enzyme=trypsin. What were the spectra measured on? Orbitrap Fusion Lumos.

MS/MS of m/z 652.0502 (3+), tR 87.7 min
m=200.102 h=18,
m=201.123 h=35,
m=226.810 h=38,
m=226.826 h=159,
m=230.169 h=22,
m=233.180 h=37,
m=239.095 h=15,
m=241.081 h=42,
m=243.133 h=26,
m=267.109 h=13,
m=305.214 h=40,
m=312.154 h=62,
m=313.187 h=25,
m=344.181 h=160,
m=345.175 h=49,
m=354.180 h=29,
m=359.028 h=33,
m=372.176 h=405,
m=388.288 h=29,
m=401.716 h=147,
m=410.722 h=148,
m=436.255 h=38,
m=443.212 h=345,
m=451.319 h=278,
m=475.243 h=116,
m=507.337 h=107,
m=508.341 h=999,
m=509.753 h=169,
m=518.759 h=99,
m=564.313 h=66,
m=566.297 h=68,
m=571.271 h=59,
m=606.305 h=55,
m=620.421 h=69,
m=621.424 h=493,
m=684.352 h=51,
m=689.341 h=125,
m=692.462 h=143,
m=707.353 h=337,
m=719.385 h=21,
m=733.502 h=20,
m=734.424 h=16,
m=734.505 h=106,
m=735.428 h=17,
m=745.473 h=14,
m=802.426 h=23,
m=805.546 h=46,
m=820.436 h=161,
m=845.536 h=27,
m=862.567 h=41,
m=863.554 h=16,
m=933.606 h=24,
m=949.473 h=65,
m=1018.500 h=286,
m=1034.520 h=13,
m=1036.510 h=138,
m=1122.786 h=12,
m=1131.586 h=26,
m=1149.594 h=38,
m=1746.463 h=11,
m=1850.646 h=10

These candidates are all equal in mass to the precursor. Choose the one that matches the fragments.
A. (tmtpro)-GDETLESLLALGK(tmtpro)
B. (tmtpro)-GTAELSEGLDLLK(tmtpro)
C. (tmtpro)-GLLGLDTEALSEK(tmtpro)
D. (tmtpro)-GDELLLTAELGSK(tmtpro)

A, which is (tmtpro)-GDETLESLLALGK(tmtpro). For the b and y ions, the match counts are 11 for A, 1 for B, 1 for C and 3 for D.

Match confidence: 0.99
Peak assignments:
  451.319 y1
  508.341 y2
  621.424 y3
  692.462 y4
  805.546 y5
  606.305 b3
  707.353 b4
  820.436 b5
  949.473 b6
  1036.510 b7
  1149.594 b8
  689.341 b4-H2O
  802.426 b5-H2O
  1018.500 b7-H2O
  1131.586 b8-H2O
  201.123 int(SL)
  243.133 int(LE)
  344.181 int(ETL)
  305.214 whole tag